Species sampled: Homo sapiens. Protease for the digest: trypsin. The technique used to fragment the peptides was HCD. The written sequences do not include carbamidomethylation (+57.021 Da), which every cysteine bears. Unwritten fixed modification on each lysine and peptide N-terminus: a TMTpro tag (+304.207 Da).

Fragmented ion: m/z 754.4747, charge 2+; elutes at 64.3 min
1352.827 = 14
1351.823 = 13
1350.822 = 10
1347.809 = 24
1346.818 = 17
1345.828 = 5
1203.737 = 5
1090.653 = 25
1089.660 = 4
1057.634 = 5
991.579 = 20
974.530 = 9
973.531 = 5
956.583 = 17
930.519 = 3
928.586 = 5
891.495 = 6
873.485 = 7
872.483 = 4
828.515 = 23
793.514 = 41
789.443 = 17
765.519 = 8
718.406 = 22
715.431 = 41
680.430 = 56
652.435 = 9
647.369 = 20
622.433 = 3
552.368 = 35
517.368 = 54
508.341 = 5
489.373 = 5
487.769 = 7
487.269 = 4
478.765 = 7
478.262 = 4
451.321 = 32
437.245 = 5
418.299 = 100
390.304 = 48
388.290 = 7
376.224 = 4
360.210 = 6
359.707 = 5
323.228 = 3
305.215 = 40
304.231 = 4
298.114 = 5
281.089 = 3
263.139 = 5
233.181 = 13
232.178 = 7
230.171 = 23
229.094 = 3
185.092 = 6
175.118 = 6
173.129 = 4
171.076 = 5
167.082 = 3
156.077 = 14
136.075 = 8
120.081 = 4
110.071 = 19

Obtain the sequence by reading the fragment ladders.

From precursor m/z 754.4747 and charge 2+, the neutral mass comes to 1506.935 Da.

y series, C-terminal end first, starting from the mass of water plus a proton (19.018):
y1 451.321: +432.303 = K(+304.21)
y2 552.368: +101.047 = T
y3 715.431: +163.063 = Y
y4 828.515: +113.084 = L/I
y5 991.579: +163.064 = Y
y6 1090.653: +99.074 = V
Difference between MH+ and the last y ion: 417.29 = L/I with the terminal +304.21

b ions read from the N-terminal end; the starting point is a proton (1.007):
b1 418.299: +417.292 = L/I with the terminal +304.21
b2 517.368: +99.069 = V
b3 680.430: +163.062 = Y
b4 793.514: +113.084 = L/I
b5 956.583: +163.069 = Y
b6 1057.634: +101.051 = T
Interval from the last b ion to the full peptide (MH+ less H2O): 432.30 = K(+304.21)

Matched to IVYLYTK, 1506.931 Da calc. Telling L from I takes more than these masses.

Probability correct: 0.99
Peak annotations: b1 418.30; b3 680.43; b2 517.37; a1 390.30; b4 793.51; y3 715.43; cleaved tag 305.22; y2 552.37; y1 451.32; y6 1090.65; y4 828.52; y5 991.58; b5 956.58; a3 652.44; a4 765.52; Imm-Y 136.08; a5 928.59; a2 489.37; b6 1057.63; int VY 263.14; int VYL 376.22